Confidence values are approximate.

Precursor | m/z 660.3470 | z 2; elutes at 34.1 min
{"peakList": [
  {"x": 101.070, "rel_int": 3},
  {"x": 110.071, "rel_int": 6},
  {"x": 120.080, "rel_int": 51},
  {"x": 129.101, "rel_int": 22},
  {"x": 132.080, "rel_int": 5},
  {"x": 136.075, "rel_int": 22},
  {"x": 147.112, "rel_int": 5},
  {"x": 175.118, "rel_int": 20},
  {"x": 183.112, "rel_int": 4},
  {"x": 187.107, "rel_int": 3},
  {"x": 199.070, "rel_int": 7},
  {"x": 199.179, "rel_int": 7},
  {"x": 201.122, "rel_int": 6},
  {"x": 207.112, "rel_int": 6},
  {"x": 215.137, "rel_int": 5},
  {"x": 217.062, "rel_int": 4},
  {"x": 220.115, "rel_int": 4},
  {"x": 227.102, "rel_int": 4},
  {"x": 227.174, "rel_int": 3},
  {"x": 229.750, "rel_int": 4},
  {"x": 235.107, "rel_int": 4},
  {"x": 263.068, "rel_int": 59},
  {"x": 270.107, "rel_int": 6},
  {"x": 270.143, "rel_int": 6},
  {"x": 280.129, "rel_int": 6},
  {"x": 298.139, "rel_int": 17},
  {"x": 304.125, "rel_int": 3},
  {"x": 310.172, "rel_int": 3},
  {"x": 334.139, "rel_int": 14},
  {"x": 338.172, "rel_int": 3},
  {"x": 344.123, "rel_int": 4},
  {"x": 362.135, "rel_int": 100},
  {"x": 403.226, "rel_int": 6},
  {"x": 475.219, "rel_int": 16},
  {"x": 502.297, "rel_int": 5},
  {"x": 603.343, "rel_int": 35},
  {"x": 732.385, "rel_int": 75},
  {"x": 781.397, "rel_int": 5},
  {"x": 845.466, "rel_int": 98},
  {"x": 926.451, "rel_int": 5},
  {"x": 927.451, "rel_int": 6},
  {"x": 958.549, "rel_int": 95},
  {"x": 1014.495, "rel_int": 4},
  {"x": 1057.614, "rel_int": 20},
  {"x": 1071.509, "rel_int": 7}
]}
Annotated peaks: 175.118 = y1, 183.112 = int. TV-H2O, 199.070 = b2-CH4SO, 199.179 = int. LL-CO, 201.122 = int. TV, 227.174 = int. LL, 263.068 = b2, 298.139 = b3-CH4SO, 334.139 = a3, 344.123 = b3-H2O, 362.135 = b3, 403.226 = y3, 475.219 = b4, 502.297 = y4, 603.343 = y5, 732.385 = y6, 845.466 = y7, 958.549 = y8, 1057.614 = y9
Call: M[Oxidation]DVLLETVVER
Assignment confidence: 0.99
Close rivals: -
Modifications: oxidation on M1
Formula: C56H98N14O20S
Monoisotopic mass: 1318.6803 Da
Mass error: -0.6 ppm
Cleavages seen: 8 of 10
From protein: Phosphate acetyltransferase (pta, Q9KT08)
Precursor neutral mass: 1318.679 Da
Order taken from the database: M1-D2, V9-E10

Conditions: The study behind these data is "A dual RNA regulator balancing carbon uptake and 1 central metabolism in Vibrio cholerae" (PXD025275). This sample is of Vibrio cholerae O1 biovar El Tor str. N16961 origin. Sample details: material: cell lysate immunoprecipitate; genotype: wild type with SPA-tagged vcdP over-expression plasmid; treatment: anti-FLAG pull-down; medium: LB; time: mid-log phase. enzyme=trypsin. The peptide ions were fragmented by HCD; the mass spectrometer was Q Exactive Plus.